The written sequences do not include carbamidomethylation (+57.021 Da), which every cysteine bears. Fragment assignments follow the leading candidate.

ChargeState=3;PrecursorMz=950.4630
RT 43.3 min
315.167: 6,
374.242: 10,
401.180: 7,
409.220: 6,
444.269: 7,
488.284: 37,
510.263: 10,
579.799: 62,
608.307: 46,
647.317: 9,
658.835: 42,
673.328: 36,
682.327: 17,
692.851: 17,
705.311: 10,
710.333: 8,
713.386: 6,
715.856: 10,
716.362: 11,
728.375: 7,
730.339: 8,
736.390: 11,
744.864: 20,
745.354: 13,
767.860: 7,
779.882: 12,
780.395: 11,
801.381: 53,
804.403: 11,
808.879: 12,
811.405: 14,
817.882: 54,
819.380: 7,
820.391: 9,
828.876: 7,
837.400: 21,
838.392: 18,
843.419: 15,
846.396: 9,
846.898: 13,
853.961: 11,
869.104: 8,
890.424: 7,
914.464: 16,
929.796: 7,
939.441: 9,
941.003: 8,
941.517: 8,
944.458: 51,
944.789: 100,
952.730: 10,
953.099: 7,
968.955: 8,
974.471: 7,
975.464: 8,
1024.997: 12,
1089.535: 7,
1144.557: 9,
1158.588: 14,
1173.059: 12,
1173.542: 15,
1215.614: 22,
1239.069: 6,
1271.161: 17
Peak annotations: {"y3": 409.22, "y4": 510.26, "y5": 673.33, "y6": 801.38, "y7": 914.46, "y9": 1158.59, "y9^2": 579.80, "y10": 1215.61, "y10^2": 608.31, "y11^2": 658.84, "y12^2": 715.86, "y14^2": 779.88, "b3": 374.24, "b4": 488.28, "b7": 843.42, "b10": 1144.56, "prec-H2O^3": 944.46, "prec-NH3^3": 944.79, "y12^2 M+1": 716.36}
Potential peptides:
1. ILFNPEESVDFAGNTGPFIQYTYAR	0.99
Elemental formula: C132H189N31O40
Calculated mass: 2848.3708 Da
Matched intensity: 53%
Bonds covered: 14 of 24
Precursor neutral mass: 2848.367 Da
Stretches of unproven order: I1-F3, P5-E7, S8-D10, A12-G13, P17-F18, Y23-R25

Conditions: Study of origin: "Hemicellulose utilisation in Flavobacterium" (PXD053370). Sample source (organism): Flavobacterium sp. F52. Conditions of this sample: material: whole cells; medium: minimal A medium with glucose. The proteins had been digested by trypsin. Instrument of acquisition: Orbitrap Fusion.